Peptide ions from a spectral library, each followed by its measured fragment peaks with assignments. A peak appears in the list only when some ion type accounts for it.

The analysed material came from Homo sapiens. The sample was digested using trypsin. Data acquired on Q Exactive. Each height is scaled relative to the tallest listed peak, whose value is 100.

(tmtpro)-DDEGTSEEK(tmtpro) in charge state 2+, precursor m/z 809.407
420.242 70 b1
451.318 82 y1
535.262 100 b2
580.364 40 y2
664.307 38 b3
796.435 45 y4
1167.486 90 b8
1198.576 79 y8
Probability correct: 99%

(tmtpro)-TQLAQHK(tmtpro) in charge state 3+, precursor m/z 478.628
305.214 19 cleaved tag
406.261 13 b1
451.319 100 y1
534.322 83 b2
588.379 68 y2
619.410 6 a3
647.403 55 b3
699.411 14 y3-NH3
716.437 7 y3
718.440 61 b4
787.472 7 y4
818.504 8 a5
846.499 39 b5
Probability correct: 99%